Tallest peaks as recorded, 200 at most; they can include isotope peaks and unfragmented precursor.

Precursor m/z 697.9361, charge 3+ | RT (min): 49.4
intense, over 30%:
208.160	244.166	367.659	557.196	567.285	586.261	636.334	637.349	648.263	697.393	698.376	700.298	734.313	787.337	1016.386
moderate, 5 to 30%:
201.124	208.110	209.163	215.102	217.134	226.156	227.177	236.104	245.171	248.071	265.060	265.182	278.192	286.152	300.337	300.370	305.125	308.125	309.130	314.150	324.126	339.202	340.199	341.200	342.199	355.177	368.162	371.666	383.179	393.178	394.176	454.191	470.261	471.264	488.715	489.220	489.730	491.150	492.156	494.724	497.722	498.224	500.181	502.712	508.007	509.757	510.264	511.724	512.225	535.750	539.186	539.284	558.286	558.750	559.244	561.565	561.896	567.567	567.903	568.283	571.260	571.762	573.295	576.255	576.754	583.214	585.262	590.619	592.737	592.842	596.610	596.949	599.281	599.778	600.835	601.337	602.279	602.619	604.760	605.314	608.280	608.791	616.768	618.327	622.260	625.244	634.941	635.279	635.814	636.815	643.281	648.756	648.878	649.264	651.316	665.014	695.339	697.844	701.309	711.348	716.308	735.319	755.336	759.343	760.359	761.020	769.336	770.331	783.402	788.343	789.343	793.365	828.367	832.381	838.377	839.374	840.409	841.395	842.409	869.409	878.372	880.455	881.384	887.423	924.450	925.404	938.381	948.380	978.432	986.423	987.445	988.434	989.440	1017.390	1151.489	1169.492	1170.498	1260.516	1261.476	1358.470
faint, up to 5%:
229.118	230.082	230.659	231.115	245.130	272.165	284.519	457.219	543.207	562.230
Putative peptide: RENGEGGSC[Carbamidomethyl]S[Phospho]PFPS[Phospho]PEPK
Probability correct: 0.98
Alternatives: nothing close
Chemical formula: C80H124N24O36P2S
Calculated mass: 2090.7806 Da
Intensity explained: 33%
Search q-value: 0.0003
Protein: Sentrin-specific protease 5 (SENP5, Q96HI0)
Annotation: 226.156 y2-H2O, 244.166 y2, 245.171 y2 13C, 286.152 b2, 367.659 y6++, 368.162 y6++ 13C, 394.176 b8++, 457.219 b4, 470.261 y4, 471.264 y4 13C, 489.730 y8++, 539.284 y5-H3PO4, 586.261 b5, 636.334 y6-H3PO4, 643.281 b6, 700.298 b7, 716.308 y6-H2O, 734.313 y6, 735.319 y6 13C, 759.343 a8, 769.336 b8-H2O, 783.402 y7-H3PO4, 787.337 b8, 788.343 b8 13C, 789.343 b8 13C2, 880.455 y8-H3PO4, 881.384 y7, 978.432 y8, 1016.386 b10-H3PO4, 1017.390 b10-H3PO4 13C, 1260.516 b12-H3PO4, 1358.470 b12

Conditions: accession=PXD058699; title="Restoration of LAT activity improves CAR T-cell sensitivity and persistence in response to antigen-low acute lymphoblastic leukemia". Origin (species): Homo sapiens. Conditions of this sample: strain: Jurkat (CD22BBz CAR clone) co-incubated with NALM6; material: cells; time: 15 min co-incubation; extract: phosphopeptides (TiO2 and Fe-NTA enrichment); fraction: high pH fraction 6. Digested with trypsin. The fragmentation method was HCD, and the measurements were made on Q Exactive HF-X.